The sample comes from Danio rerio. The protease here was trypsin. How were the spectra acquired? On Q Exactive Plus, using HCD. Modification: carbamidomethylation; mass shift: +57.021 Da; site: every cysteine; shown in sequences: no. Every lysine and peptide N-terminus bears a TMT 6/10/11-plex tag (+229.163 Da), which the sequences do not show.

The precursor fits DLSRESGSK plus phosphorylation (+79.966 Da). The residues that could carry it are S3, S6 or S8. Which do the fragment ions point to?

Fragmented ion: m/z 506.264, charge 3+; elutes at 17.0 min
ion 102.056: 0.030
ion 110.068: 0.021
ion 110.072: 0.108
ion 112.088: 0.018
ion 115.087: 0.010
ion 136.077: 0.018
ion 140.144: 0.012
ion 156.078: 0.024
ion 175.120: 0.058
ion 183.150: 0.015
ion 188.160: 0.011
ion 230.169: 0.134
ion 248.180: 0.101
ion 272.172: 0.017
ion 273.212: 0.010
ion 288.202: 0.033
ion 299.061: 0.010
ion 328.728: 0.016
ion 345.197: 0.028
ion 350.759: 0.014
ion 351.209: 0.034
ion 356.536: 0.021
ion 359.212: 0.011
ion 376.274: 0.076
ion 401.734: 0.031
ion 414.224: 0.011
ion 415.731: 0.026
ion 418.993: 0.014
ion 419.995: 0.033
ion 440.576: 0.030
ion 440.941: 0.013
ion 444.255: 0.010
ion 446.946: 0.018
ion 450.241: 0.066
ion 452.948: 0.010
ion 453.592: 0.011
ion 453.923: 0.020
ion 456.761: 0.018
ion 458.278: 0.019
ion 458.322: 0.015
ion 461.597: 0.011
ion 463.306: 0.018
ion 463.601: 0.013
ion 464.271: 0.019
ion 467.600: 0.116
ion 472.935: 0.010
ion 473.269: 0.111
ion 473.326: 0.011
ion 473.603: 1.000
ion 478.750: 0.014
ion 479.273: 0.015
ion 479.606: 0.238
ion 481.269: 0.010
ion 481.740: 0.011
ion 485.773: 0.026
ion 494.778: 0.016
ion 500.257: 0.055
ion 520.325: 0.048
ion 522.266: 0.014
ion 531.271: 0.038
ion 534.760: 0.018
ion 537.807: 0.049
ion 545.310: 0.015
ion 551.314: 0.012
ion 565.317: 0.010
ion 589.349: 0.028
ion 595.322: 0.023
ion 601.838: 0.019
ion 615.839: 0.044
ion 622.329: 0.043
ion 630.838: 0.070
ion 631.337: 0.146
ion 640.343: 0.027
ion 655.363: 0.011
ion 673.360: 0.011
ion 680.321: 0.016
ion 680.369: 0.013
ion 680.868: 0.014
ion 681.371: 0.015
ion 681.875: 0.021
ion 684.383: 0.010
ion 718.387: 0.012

Modification at S6 explains y2 at 463.306 and y3 at 520.325; modification at S8 does not. Compatible with b4++ at 351.209, b5++ at 415.731 and b3 at 545.310: S6. Not compatible: S3. The location is S6: DLSRES(+79.97)GSK.

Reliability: 99%
What each peak is: 473.603 is prec-H3PO4+++, 230.169 is cleaved tag, 376.274 is y1, 450.241 is b6-H3PO4++, 500.257 is prec-H2O+++, 537.807 is y8-H3PO4++, 520.325 is y3, 351.209 is b4++, 102.056 is immonium E, 345.197 is b1, 589.349 is y4-H3PO4, 415.731 is b5++, 458.278 is b2, 463.306 is y2, 112.088 is immonium R-NH3, 545.310 is b3, 478.750 is b7-H3PO4++, 522.266 is b8-H3PO4++, 718.387 is y5-H3PO4, 684.383 is b4-NH3, 481.269 is y7-H3PO4++